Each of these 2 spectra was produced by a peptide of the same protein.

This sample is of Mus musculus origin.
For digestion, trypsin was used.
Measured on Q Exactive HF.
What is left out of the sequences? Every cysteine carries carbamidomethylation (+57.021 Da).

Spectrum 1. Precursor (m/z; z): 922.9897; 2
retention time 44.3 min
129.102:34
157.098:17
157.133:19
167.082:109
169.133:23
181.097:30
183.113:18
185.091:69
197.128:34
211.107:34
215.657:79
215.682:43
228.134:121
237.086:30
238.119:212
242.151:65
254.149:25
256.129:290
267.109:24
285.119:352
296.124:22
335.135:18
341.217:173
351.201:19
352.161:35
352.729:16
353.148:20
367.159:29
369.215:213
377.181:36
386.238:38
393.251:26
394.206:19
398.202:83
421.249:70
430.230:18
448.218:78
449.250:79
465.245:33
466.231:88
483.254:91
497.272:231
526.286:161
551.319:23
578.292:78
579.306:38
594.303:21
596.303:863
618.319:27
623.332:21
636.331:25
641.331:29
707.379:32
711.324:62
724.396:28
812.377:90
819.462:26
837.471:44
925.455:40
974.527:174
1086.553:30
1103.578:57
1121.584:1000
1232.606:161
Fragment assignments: 1121.584 [y10], 596.303 [y5], 285.119 [y2], 256.129 [internal-PSA], 497.272 [internal-PSALQ], 369.215 [internal-PSAL], 238.119 [internal-PSA-H2O], 526.286 [internal-PVLTD], 1232.606 [y11-NH3], 228.134 [b2], 167.082 [internal-PS-H2O], 483.254 [b5], 812.377 [y7], 466.231 [b5-NH3], 398.202 [y3], 449.250 [internal-PTLH], 578.292 [y5-H2O], 185.091 [internal-PS], 242.151 [internal-LQ], 711.324 [y6], 1103.578 [y10-H2O], 925.455 [y8], 579.306 [b6-NH3], 211.107 [b2-NH3], 197.128 [internal-PV], 465.245 [b5-H2O], 724.396 [b7], 267.109 [y2-H2O], 169.133 [internal-PV-CO], 394.206 [b4-H2O], 157.098 [internal-PS-CO]
Best candidate: LNPSALQPVLTDPTLHE - 0.99

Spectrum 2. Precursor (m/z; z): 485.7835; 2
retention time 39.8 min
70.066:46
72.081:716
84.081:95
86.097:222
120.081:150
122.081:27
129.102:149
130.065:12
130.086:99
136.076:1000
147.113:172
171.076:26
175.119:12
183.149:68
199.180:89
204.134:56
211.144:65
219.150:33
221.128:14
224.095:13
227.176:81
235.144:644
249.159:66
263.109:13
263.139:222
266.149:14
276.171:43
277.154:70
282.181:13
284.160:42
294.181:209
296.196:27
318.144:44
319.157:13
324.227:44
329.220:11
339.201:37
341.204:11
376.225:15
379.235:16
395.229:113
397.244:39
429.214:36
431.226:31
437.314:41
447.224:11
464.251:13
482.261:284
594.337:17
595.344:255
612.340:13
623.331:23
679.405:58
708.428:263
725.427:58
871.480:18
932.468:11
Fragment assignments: 136.076 [imm Y], 72.081 [imm V], 235.144 [a2], 482.261 [y4], 708.428 [y6], 595.344 [y5], 86.097 [imm L/I], 263.139 [b2], 294.181 [y2], 147.113 [y1], 120.081 [imm F], 129.102 [y1-H2O], 395.229 [y3], 130.086 [y1-NH3], 84.081 [imm K-NH3], 199.180 [internal-LI-CO], 227.176 [internal-LI], 277.154 [y2-NH3], 276.171 [y2-H2O], 376.225 [b3], 464.251 [y4-H2O]
Best candidate: VYLISTFK - 0.99

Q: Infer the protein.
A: Thrombospondin-4 (Thbs4, Q9Z1T2).

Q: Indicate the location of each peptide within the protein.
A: LNPSALQPVLTDPTLHE (43-59), VYLISTFK (60-67).

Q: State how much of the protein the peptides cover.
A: A total of 25 of 963 residues (3%).